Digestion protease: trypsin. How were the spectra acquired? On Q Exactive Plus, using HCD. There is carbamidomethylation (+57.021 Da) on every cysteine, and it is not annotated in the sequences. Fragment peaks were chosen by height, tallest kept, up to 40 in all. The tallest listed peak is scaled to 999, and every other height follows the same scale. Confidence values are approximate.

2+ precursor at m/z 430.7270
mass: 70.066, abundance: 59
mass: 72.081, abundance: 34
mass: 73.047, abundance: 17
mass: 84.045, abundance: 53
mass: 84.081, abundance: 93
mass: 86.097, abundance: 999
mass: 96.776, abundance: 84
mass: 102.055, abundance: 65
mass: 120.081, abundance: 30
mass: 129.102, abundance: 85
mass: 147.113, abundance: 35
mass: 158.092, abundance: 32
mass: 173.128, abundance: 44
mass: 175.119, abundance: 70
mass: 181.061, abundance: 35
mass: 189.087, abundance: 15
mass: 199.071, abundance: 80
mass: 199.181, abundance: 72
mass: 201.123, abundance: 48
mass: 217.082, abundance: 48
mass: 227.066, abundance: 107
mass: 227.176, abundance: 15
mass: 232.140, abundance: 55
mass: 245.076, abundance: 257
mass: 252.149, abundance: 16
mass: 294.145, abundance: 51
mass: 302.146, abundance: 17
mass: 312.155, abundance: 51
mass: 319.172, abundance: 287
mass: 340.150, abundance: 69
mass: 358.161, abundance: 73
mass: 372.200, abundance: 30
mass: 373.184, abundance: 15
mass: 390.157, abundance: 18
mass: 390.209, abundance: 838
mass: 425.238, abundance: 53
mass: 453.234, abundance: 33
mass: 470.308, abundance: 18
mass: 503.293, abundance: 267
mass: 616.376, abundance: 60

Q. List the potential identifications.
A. EDLLASGR - 0.99

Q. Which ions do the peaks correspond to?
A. 84.05 (imm. E-H2O), 86.10 (imm. L/I), 102.06 (a1), 158.09 (y1-NH3), 175.12 (y1), 199.18 (int. LL-CO), 217.08 (a2), 227.07 (b2-H2O), 227.18 (int. LL), 232.14 (y2), 245.08 (b2), 252.15 (y5^2), 302.15 (y3-NH3), 319.17 (y3), 340.15 (b3-H2O), 358.16 (b3), 372.20 (y4-H2O), 373.18 (y4-NH3), 390.21 (y4), 453.23 (b4-H2O), 503.29 (y5), 616.38 (y6)

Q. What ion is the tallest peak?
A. The annotation at m/z 86.097 is imm. L/I, which stands for the immonium ion of leucine or isoleucine.

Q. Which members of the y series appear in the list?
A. y1, y2, y3, y4, y5 and y6.

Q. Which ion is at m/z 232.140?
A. mz=232.140; ion=y2; description=the last 2 residues (GR), charge 1+

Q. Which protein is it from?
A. 3-hydroxydecanoyl-[acyl-carrier-protein] dehydratase (fabA, P0A6Q4, Escherichia coli), residues 11 to 18.